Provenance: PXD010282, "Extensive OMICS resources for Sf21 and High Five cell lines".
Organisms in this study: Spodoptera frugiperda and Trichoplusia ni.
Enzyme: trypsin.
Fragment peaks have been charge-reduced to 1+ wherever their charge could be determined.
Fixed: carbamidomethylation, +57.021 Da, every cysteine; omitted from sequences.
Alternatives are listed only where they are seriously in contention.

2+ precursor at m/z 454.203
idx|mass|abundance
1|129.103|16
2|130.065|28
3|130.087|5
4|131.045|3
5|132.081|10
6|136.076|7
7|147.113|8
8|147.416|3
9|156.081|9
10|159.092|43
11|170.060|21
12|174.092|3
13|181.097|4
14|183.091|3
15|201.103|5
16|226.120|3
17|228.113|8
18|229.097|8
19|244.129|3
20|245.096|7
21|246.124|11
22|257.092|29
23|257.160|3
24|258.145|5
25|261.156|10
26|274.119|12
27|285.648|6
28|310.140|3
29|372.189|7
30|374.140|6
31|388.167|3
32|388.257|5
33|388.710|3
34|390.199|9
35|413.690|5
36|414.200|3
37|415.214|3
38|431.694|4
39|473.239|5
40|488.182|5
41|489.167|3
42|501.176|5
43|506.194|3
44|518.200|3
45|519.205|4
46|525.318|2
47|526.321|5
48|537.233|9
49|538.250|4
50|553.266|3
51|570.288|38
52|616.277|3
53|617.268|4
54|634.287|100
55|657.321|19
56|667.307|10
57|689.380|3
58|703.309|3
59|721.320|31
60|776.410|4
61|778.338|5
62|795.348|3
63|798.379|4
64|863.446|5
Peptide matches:
1. WSPM[+15.9949]ENK (0.99)
Formula: C39H58N10O13S; Intensity explained: 58%; Bonds covered: 6 of 6; Measured neutral mass: 906.391 Da
Peaks accounted for: 147.11: y1 | 261.16: y2 | 390.20: y3 | 537.23: y4 | 634.29: y5 | 721.32: y6 | 274.12: b2 | 129.10: y1-H2O | 130.09: y1-NH3 | 244.13: y2-NH3 | 372.19: y3-H2O | 473.24: y4-CH4SO | 570.29: y5-CH4SO | 616.28: y5-H2O | 657.32: y6-CH4SO | 703.31: y6-H2O | 246.12: a2 | 245.10: internal PM[+15.9949] | 374.14: internal PM[+15.9949]E | 488.18: internal PM[+15.9949]EN | 159.09: immonium W